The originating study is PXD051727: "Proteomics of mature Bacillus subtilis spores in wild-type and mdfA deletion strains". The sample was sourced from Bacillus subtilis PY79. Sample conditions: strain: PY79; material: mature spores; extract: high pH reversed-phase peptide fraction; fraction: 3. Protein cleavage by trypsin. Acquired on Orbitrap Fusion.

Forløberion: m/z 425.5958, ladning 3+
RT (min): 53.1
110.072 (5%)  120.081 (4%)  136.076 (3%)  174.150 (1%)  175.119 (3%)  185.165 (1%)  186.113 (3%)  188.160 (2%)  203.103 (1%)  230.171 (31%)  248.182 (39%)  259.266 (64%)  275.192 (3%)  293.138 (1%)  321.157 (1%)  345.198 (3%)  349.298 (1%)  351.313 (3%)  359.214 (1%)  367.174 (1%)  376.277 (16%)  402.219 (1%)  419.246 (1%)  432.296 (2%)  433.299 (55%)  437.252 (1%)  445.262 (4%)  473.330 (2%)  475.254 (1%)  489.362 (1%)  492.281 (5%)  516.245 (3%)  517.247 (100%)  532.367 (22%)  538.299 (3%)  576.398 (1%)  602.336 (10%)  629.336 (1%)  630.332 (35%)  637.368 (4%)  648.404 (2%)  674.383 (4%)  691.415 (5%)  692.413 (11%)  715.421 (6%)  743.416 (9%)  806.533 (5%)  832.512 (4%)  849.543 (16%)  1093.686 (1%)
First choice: [TMT6plex]-DGDLLVGK[TMT6plex] - very strong
Modified residues: a TMT 6/10/11-plex tag on the N-terminus and a TMT 6/10/11-plex tag on K8 | Theoretical neutral mass: 1273.7647 Da | Bond coverage: 7 of 7 | Protein match: DNA-directed RNA polymerase subunit beta (rpoB, P37870) | Location: 838-845 | Protein's organism: Bacillus subtilis
Interpreted peaks: 230.171: cleaved tag; 345.198: b1; 376.277: y1; 402.219: b2; 433.299: y2; 517.247: b3; 532.367: y3; 602.336: a4; 630.332: b4; 715.421: a5; 743.416: b5